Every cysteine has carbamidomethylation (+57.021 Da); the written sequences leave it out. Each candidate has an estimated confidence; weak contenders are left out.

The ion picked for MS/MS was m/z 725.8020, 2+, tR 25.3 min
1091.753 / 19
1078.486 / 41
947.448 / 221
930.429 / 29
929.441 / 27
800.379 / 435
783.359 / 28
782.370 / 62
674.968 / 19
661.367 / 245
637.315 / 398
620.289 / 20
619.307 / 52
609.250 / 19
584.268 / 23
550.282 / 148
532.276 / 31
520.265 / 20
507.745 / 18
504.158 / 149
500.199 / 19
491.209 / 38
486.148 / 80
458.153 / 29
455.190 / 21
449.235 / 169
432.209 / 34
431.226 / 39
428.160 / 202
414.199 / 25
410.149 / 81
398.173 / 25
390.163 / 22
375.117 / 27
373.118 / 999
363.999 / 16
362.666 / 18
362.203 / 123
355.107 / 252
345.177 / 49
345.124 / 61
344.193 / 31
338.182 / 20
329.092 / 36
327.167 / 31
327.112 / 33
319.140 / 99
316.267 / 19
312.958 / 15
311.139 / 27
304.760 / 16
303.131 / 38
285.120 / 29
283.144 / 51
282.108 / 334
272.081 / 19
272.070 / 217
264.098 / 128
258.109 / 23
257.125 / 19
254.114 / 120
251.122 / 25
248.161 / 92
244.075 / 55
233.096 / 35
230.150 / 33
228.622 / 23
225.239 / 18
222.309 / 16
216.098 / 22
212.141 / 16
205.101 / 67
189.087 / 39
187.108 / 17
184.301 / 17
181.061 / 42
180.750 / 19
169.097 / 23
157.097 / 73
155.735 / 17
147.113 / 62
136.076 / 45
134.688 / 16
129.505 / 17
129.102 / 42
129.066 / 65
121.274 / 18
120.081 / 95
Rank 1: (-17.03)-QCTMFYSTSNTK, probability 99%
Chemical formula: C61H91N15O22S2
Theoretical neutral mass: 1449.5905 Da
Matched intensity: 67%
Cleavages seen: 10 of 11
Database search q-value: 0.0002
Residues whose order the peaks leave open: Q1-C2
Fragment annotation: b3 = 373.118 | y7 = 800.379 | y6 = 637.315 | b3-H2O = 355.107 | y8 = 947.448 | b2 = 272.070 | y4 = 449.235 | b4 = 504.158 | y5 = 550.282 | y3 = 362.203 | immonium F = 120.081 | y2 = 248.161 | b4-H2O = 486.148 | int. TM-CO = 205.101 | y7-H2O = 782.370 | y1 = 147.113 | a3 = 345.124 | a2 = 244.075 | y6-H2O = 619.307 | int. FY-CO = 283.144 | y3-NH3 = 345.177 | immonium Y = 136.076 | y1-H2O = 129.102 | y9 = 1078.486 | y4-H2O = 431.226 | int. ST = 189.087 | int. TSN = 303.131 | int. TM = 233.096 | y4-NH3 = 432.209 | y2-H2O = 230.150 | y3-H2O = 344.193 | y5-H2O = 532.276 | int. TSN-H2O = 285.120 | y7-NH3 = 783.359 | y8-H2O = 929.441 | int. FY = 311.139 | int. FYS = 398.173 | int. NT = 216.098 | int. STSN = 390.163 | y6-NH3 = 620.289

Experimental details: Proteolysis: trypsin. The instrument was Q Exactive.